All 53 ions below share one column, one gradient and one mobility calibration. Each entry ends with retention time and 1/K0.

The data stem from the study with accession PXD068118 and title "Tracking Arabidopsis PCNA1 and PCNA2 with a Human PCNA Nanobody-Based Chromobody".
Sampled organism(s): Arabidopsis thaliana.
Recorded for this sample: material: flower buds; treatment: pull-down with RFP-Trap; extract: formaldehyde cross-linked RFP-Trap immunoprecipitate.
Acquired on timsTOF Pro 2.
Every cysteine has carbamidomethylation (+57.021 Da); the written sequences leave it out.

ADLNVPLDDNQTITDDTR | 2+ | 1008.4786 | 44.2 min | 1.169
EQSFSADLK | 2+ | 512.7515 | 23.4 min | 0.846
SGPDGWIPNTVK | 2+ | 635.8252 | 41.2 min | 0.910
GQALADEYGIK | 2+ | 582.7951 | 26.6 min | 0.899
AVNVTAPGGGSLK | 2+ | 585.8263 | 22.5 min | 0.896
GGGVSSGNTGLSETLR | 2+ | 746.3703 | 25.0 min | 0.994
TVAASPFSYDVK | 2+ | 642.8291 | 38.6 min | 0.937
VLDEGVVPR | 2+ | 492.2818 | 25.6 min | 0.837
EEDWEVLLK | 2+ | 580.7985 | 59.9 min | 0.919
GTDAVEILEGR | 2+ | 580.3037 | 41.8 min | 0.888
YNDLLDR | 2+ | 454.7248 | 24.4 min | 0.812
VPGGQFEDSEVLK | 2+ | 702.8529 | 34.8 min | 1.008
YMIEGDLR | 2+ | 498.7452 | 30.0 min | 0.837
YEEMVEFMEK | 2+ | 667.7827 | 47.0 min | 0.947
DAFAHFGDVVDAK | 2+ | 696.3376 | 44.1 min | 0.977
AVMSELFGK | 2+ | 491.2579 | 46.8 min | 0.820
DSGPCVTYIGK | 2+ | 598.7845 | 25.1 min | 0.893
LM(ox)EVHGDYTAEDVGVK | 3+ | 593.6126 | 23.3 min | 0.836
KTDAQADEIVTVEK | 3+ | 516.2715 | 20.5 min | 0.804
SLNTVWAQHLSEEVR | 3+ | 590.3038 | 49.4 min | 0.845
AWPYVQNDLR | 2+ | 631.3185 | 43.3 min | 0.946
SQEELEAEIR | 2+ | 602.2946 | 24.6 min | 0.901
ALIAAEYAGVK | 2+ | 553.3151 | 36.8 min | 0.873
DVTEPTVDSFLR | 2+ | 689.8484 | 54.7 min | 0.944
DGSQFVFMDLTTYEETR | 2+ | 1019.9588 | 72.0 min | 1.199
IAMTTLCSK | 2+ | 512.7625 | 25.3 min | 0.844
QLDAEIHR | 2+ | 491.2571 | 15.9 min | 0.822
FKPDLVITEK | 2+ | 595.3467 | 36.1 min | 0.918
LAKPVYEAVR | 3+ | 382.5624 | 19.2 min | 0.791
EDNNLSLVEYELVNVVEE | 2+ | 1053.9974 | 78.4 min | 1.192
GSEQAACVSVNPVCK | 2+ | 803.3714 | 21.7 min | 1.025
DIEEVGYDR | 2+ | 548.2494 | 20.3 min | 0.827
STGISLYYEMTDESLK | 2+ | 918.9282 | 62.2 min | 1.100
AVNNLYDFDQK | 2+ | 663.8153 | 34.7 min | 0.958
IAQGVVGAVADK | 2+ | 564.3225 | 24.0 min | 0.887
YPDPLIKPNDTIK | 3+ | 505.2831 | 36.9 min | 0.803
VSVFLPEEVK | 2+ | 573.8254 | 50.2 min | 0.863
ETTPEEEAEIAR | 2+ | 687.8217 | 19.3 min | 0.937
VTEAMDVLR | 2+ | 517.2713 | 33.3 min | 0.852
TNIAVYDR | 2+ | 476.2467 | 19.6 min | 0.810
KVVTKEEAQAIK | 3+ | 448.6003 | 12.0 min | 0.773
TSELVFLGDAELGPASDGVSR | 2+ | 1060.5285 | 67.1 min | 1.216
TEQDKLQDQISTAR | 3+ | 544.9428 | 17.5 min | 0.806
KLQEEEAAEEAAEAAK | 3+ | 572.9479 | 22.9 min | 0.863
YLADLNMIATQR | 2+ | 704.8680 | 53.0 min | 0.995
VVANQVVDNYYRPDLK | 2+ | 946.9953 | 37.7 min | 1.179
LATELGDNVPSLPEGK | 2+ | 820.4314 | 45.9 min | 1.055
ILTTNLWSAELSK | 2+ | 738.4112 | 61.4 min | 1.023
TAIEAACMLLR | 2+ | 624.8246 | 57.8 min | 0.923
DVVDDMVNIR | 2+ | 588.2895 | 47.0 min | 0.901
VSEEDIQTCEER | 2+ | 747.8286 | 14.8 min | 0.974
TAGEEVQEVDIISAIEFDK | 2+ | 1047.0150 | 71.9 min | 1.203
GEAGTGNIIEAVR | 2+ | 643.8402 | 34.4 min | 0.906